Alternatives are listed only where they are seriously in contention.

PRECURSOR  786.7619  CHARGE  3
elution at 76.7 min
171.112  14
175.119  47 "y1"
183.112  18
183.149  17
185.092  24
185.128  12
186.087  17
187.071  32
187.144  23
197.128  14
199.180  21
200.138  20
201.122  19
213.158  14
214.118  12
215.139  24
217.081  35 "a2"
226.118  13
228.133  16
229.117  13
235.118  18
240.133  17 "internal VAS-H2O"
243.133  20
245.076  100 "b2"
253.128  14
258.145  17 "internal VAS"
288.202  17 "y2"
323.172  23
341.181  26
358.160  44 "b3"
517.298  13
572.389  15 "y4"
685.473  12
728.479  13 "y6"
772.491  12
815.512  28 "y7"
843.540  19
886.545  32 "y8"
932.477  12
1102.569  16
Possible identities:
  DELLEAAGELFANVASGVLK(+43.01)IR [40%]
Neutral mass: 2357.264 Da

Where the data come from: Digestion protease: trypsin. How were the ions fragmented? By HCD.